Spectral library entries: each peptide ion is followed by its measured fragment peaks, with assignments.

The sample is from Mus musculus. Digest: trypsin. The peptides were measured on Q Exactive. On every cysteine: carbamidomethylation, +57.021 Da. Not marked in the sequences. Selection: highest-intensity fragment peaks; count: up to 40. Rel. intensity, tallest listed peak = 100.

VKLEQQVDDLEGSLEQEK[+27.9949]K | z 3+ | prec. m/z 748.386
130.086	5	y1-NH3
136.076	4	?
147.113	9	y1
173.128	4	internal SL-CO
191.257	4	?
201.123	18	internal SL
215.103	4	internal VD
215.139	5	internal LE-CO
216.795	4	?
228.170	7	b2
240.098	11	?
243.134	17	internal LE
272.314	5	?
286.140	8	internal EK[+27.9949]
303.202	30	y2
371.191	5	internal LEQ
399.223	6	?
414.234	19	y3-H2O
432.246	19	y3
441.162	6	?
470.296	6	b4
528.271	10	b9^2+
542.293	8	y4-H2O
543.277	19	y4-NH3
560.302	32	y4
671.336	29	y5-H2O
689.346	62	y5
726.413	27	b6
751.349	6	?
802.431	28	y6
825.482	6	b7
889.463	23	y7
940.508	9	b8
946.483	100	y8
956.471	8	?
1055.538	70	b9
1057.527	28	?
1058.509	8	?
1075.525	34	y9
1168.615	8	b10
Probability correct: 0.90